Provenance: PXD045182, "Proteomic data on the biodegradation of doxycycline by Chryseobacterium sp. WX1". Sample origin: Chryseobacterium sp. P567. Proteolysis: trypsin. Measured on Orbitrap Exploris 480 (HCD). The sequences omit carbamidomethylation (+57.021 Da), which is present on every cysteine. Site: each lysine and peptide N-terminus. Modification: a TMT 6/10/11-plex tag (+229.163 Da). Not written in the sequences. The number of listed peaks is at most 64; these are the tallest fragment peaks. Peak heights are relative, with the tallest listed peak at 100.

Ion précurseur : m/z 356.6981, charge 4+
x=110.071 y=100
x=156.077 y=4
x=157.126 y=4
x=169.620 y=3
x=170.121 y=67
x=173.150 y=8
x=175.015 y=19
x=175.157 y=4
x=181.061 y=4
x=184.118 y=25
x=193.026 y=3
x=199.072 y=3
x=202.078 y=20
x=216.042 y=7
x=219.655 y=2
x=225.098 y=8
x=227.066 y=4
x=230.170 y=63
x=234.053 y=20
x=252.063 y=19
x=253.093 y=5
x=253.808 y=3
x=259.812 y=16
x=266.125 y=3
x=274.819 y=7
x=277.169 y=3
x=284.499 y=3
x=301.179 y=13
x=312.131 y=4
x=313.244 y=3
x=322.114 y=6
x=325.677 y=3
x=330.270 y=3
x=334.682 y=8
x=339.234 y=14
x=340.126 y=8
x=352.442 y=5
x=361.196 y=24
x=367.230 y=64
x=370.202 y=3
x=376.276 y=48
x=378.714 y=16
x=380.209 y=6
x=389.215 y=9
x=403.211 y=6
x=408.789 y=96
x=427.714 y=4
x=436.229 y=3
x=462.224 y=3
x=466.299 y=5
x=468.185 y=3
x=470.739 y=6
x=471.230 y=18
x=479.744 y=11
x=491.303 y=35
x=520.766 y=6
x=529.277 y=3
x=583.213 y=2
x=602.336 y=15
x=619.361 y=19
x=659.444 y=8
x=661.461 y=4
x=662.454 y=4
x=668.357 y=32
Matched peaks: 376.276: y1, 491.303: y2, 619.361: y3, 378.714: y4(2+), 436.229: y5(2+), 479.744: y6(2+), 529.277: y7(2+), 367.230: b1, 184.118: b1(2+), 466.299: b2, 277.169: b3(2+), 668.357: b4, 334.682: b4(2+), 403.211: b5(2+), 602.336: y3-NH3, 301.179: y3-H2O(2+), 370.202: y4-NH3(2+), 427.714: y5-NH3(2+), 470.739: y6-H2O(2+), 471.230: y6-NH3(2+), 520.766: y7-NH3(2+), 325.677: b4-H2O(2+), 339.234: a1, 352.442: parent-NH3(4+), 225.098: DH-CO internal, 253.093: DH internal, 266.125: HQ internal, 322.114: SDH-H2O internal, 340.126: SDH internal, 468.185: SDHQ internal, 110.071: immonium H, 230.170: tag ion
Top hit: HVSDHQDK [0.99]
Chemical formula: C55[13C]8H100N16[15N]2O19
Share of listed intensity explained: 59%
Cleavages seen: 7 of 7
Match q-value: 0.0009
Protein: Glucose-6-phosphate isomerase (pgi, A0A411DP30)
Neutral mass: 1422.763 Da